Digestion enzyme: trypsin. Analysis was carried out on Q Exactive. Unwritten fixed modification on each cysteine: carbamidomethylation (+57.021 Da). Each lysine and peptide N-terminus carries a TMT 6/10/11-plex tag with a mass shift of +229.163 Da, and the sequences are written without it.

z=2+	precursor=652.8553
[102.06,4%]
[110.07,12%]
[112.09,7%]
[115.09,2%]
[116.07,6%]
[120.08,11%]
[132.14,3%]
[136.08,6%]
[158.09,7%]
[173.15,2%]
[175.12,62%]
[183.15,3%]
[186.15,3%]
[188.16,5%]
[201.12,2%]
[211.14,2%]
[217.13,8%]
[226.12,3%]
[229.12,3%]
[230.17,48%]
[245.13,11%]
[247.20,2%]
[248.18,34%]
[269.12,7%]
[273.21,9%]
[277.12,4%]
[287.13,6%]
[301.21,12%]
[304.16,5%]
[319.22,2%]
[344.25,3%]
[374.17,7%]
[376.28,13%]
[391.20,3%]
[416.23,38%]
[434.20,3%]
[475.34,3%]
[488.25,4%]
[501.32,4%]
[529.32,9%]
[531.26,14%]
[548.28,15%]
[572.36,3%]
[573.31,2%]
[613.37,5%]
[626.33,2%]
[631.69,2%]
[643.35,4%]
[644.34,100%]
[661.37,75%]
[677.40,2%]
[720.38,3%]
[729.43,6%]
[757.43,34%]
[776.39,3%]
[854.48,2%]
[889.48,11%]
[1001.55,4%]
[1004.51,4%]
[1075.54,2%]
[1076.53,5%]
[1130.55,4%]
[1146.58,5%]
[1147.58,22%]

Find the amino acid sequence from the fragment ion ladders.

With m/z 652.8553 and charge 2+, the precursor has a neutral mass of 1303.696 Da.

y series read C-terminus first; origin at water plus a proton (19.018):
y1 175.12: +156.10 = R
y2 304.16: +129.04 = E
y4 548.28: +244.12 = possibly F + P, or L/I + M (order not shown)
y5 661.37: +113.09 = L/I
y6 776.39: +115.02 = D
y7 889.48: +113.09 = L/I
y8 1004.51: +115.03 = D
Subtract the last y ion from the whole peptide (MH+): 300.19 = A with the terminal +229.16

b fragments, read from the N-terminus, starting with one proton (1.007):
b1 301.21: +300.20 = A with the terminal +229.16
b2 416.23: +115.02 = D
b3 529.32: +113.09 = L/I
b4 644.34: +115.02 = D
b5 757.43: +113.09 = L/I
b6 854.48: +97.05 = P
b7 1001.55: +147.07 = F
Between the last b ion and the whole peptide (MH+ - H2O): 285.14 = possibly E + R, or V + W (order not shown)

Match = ADIDLPFER, mass (calc.) = 1303.698 Da. The mass differences alone cannot distinguish L from I.

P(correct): 99%
Ion assignments:
102.06: imm. E
112.09: imm. R-NH3
120.08: imm. F
158.09: y1-NH3
175.12: y1
183.15: int. LP-CO
201.12: int. DI-CO
211.14: int. LP
217.13: int. PF-CO
229.12: int. DI
230.17: tag ion
245.13: int. PF
273.21: a1
277.12: int. FE
287.13: y2-NH3
301.21: b1
304.16: y2
374.17: int. PFE
416.23: b2
434.20: y3-NH3
501.32: a3
529.32: b3
531.26: y4-NH3
548.28: y4
626.33: b4-H2O
643.35: y5-H2O
644.34: b4
661.37: y5
729.43: a5
757.43: b5
776.39: y6
854.48: b6
889.48: y7
1001.55: b7
1004.51: y8